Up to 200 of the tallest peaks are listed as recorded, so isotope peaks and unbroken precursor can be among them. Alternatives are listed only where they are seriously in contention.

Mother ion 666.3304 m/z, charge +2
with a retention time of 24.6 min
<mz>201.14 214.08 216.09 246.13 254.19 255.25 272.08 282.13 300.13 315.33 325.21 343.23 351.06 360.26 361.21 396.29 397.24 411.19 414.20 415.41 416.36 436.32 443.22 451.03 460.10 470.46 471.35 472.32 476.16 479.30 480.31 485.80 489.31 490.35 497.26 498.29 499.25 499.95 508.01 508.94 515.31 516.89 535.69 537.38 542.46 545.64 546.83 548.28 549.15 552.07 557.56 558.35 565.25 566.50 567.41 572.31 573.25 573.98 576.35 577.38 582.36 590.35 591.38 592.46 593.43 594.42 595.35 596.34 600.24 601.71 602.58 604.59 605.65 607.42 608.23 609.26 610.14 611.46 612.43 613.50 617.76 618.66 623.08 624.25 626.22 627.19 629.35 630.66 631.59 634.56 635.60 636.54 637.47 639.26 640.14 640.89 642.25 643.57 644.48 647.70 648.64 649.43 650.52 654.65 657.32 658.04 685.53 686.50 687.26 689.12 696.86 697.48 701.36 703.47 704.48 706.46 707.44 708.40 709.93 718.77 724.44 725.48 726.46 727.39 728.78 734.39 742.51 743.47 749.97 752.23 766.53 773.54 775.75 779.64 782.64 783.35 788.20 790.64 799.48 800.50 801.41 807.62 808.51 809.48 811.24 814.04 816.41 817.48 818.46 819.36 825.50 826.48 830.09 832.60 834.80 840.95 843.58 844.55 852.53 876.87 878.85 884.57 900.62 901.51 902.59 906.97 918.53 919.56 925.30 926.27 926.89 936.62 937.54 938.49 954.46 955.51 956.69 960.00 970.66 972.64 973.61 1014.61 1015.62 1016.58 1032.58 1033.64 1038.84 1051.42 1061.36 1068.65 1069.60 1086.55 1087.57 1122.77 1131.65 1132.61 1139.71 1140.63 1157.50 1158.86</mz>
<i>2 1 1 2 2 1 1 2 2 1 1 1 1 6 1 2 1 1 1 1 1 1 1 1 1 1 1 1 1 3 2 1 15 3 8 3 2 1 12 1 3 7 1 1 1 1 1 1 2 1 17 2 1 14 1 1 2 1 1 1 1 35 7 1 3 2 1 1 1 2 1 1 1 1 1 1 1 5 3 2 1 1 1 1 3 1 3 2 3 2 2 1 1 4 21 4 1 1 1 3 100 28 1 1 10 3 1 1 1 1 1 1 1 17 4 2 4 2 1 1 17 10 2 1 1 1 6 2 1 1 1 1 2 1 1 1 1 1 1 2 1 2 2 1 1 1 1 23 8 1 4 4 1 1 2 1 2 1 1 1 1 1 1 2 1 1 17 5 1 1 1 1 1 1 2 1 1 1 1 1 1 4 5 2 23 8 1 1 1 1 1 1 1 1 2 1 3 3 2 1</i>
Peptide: EAVNTNLTENAR [99%]
Modified residues: none
Elemental formula: C53H90N18O22
Calculated monoisotopic mass: 1330.6477 Da
Precursor error: -1.1 ppm
Intensity explained: 49%
Bond coverage: 8 of 11
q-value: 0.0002
Measured neutral mass: 1330.646 Da
Ion assignments: 360.26 [y3] | 489.31 [y4] | 590.35 [y5] | 703.47 [y6] | 817.48 [y7] | 918.53 [y8] | 1032.58 [y9] | 516.89 [y9^2+] | 566.50 [y10^2+] | 300.13 [b3] | 515.31 [b5] | 629.35 [b6] | 742.51 [b7] | 843.58 [b8] | 1014.61 [y9-18] | 1015.62 [y9-17] | 508.01 [y9-18^2+] | 557.56 [y10-18^2+] | 396.29 [b4-18] | 497.26 [b5-18] | 611.46 [b6-18] | 724.44 [b7-18] | 825.50 [b8-18] | 1139.71 [b11-18] | 1140.63 [b11-17] | 657.32 [parent-18^2+] | 361.21 [y3 isotope] | 490.35 [y4 isotope] | 591.38 [y5 isotope] | 704.48 [y6 isotope] | 725.48 [b7-18 isotope] | 743.47 [b7 isotope] | 818.46 [y7 isotope] | 844.55 [b8 isotope] | 919.56 [y8 isotope] | 1016.58 [y9-17 isotope] | 1033.64 [y9 isotope]

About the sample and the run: Metaproteomics of a methanogenic limonene-degrading enrichment culture containing Methanosaeta and the Omnitrophica (OP3) epibiont Candidatus Velamenicoccus archaeovorus, to study its predatory metabolism. Two replicate cultures were split by differential centrifugation into three cell fractions (10kS cells, 100S aggregates, 100S cells), each separated by SDS-PAGE into 10 gel slices. Conditions of this sample: run type: fraction series; organism: Methanosaeta and Candidatus Velamenicoccus archaeovorus (enrichment culture); material: cells; medium: methanogenic medium with limonene as carbon source; extract: 10 000 S pellet (10kS cells); fraction: gel slice 02. Enzyme used for proteolysis: trypsin. Precursors were fragmented using CID; instrument: LTQ Orbitrap Velos. MS2 resolution: low (0.5 m/z tolerance).